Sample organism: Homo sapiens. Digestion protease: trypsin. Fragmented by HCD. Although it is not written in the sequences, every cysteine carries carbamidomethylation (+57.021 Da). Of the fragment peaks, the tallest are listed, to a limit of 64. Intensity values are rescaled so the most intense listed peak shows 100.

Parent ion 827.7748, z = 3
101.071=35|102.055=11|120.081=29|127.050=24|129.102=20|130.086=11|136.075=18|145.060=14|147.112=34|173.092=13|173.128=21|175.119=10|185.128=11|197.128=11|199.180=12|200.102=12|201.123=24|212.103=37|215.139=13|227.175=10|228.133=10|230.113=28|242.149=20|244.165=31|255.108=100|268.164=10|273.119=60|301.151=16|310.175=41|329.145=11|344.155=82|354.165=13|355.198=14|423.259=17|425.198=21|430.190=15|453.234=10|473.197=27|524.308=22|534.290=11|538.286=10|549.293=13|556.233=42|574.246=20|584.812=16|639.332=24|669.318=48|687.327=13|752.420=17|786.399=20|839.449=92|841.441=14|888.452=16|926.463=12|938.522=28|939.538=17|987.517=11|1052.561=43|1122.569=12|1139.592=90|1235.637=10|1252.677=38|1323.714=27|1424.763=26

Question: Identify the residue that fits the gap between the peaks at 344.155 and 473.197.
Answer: They sit 129.042 apart, and that matches glutamate (E) (residue mass 129.043).

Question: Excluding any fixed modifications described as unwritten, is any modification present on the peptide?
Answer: Yes. Mods: carbamylation on the N-terminus.

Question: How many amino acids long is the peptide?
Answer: A total of 23 residues.

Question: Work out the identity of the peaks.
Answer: 147.112 y1 +K, 310.175 y2 +Y, 423.259 y3 +I, 524.308 y4 +T, 639.332 y5 +D, 752.420 y6 +L, 839.449 y7 +S, 938.522 y8 +V, 1052.561 y9 +N, 1139.592 y10 +S, 1252.677 y11 +L, 1323.714 y12 +A, 1424.763 y13 +T, 145.060 b1 +(carb)-T, 273.119 b2 +Q, 344.155 b3 +A, 473.197 b4 +E, 574.246 b5 +T, 687.327 b6 +I, 786.399 b7 +V, 129.102 y1-H2O, 130.086 y1-NH3, 1122.569 y10-NH3, 255.108 b2-H2O, 556.233 b5-H2O, 669.318 b6-H2O, 926.463 b9-H2O, 173.092 TA internal, 173.128 LS-CO internal, 185.128 AL internal, 197.128 TI-H2O internal, 200.102 QA internal, 201.123 LS internal, 215.139 TI internal, 301.151 SNV internal, 329.145 QAE internal, 430.190 QAET internal, 101.071 immonium Q, 102.055 immonium E, 136.075 immonium Y

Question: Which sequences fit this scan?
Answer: (carb)-TQAETIVSALTALSNVSLDTIYK
Estimated confidence: 99%